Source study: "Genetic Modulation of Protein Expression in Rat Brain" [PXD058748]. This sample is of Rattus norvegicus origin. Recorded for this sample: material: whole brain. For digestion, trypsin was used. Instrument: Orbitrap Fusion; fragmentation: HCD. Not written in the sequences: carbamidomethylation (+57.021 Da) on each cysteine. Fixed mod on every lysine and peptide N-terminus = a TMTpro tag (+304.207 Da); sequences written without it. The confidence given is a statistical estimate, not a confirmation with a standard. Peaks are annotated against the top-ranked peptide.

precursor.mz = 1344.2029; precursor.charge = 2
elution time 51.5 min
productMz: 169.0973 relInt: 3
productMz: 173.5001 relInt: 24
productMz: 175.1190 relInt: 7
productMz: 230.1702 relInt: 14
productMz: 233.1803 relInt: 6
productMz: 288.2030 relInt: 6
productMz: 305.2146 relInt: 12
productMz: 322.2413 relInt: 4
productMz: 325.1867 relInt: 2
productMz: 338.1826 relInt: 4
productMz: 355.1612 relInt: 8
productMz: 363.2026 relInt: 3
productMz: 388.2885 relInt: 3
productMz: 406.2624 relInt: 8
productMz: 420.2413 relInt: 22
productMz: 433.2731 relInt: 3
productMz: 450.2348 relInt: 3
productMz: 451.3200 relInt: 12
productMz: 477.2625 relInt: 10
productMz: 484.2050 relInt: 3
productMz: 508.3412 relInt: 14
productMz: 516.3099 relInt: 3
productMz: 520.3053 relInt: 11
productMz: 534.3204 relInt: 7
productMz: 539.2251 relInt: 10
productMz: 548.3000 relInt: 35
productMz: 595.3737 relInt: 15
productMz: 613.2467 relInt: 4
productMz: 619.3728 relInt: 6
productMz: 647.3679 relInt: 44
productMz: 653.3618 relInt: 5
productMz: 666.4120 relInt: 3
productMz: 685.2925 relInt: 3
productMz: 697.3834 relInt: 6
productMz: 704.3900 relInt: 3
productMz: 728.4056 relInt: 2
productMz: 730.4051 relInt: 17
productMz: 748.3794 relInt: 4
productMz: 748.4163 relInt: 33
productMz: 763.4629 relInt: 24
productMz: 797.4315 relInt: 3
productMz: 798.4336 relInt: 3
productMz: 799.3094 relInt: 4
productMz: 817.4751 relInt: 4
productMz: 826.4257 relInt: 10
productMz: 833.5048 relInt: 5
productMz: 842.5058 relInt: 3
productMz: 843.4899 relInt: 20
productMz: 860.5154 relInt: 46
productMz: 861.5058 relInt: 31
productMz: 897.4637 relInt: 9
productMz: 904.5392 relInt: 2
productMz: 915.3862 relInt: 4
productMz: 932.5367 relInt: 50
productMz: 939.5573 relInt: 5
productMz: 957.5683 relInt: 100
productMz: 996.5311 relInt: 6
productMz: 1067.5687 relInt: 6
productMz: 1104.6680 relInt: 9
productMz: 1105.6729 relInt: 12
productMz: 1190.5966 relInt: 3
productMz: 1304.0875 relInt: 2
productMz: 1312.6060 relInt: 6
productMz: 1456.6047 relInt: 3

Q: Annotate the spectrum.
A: internal AP = 169.0973; intact tag = 305.2146; internal PAAD = 355.1612; internal PPPA = 363.2026; b(1) = 420.2413; internal PPPAS = 450.2348; y(1) = 451.3200; b(2) = 477.2625; internal PAADE = 484.2050; y(2) = 508.3412; a(3) = 520.3053; b(3) = 548.3000; y(3) = 595.3737; internal PAADEE = 613.2467; a(4) = 619.3728; b(4) = 647.3679; y(4) = 666.4120; b(5)-H2O = 730.4051; b(5) = 748.4163; y(5) = 763.4629; a(6) = 833.5048; y(6)-H2O = 842.5058; b(6)-H2O = 843.4899; y(6) = 860.5154; b(6) = 861.5058; a(7) = 904.5392; b(7) = 932.5367; y(7)-H2O = 939.5573; y(7) = 957.5683

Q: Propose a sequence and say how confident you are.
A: DGAVTLAPAADEEGEPPPASGK [99%]

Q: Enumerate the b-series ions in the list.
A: b1, b2, b3, b4, b5, b6 and b7.

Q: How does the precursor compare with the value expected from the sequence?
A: Referenced to the computed m/z of 1344.2046, the error is -1.3 ppm.

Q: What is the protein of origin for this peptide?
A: Spire-type actin nucleation factor 1 (Spire1, A0A0G2JZR0), residues 76 to 97.

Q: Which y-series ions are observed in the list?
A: y1, y2, y3, y4, y5, y6 and y7.